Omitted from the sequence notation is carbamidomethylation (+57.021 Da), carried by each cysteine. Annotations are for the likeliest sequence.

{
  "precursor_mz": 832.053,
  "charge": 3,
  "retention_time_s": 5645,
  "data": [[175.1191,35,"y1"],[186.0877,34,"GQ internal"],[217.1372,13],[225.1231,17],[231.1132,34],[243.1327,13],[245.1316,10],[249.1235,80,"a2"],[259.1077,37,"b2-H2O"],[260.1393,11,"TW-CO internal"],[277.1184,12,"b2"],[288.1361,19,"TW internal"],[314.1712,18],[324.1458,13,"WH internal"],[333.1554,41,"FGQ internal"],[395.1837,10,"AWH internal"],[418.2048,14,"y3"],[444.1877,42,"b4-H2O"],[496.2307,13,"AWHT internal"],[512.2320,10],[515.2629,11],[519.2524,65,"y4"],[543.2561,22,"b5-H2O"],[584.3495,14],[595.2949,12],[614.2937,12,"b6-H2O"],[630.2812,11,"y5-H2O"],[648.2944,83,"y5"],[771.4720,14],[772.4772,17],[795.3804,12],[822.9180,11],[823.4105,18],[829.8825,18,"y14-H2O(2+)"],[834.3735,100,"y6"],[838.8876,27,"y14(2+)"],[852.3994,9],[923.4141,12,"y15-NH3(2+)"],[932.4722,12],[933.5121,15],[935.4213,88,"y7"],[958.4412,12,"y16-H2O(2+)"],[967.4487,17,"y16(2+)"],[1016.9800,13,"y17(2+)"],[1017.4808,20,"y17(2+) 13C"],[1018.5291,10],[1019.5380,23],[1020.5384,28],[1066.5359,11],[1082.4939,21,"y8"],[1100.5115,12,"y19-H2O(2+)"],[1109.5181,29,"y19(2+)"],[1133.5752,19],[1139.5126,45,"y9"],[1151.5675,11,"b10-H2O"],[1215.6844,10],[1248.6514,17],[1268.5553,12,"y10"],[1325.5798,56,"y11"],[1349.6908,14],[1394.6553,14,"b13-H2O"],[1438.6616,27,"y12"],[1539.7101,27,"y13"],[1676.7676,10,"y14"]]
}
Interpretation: EFGQVAWHTLGEGFTWETQDR
Assignment confidence: 99%
Competing matches: n/a
Mods: none | Formula: C113H156N30O35 | Calculated mass: 2493.1349 Da | Matched intensity: 74% | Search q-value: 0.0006 | Measured neutral mass: 2493.137 Da | Peptide ends: one end was not made by the enzyme | Order not fixed by the main ion series: E1-F2, G3-Q4, A6-W7, Q19-D20

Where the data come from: The analysed material came from Methylocystis hydrogenophila. Conditions of this sample: strain: SC2; material: cells. The digesting enzyme was trypsin. MS used: Q Exactive.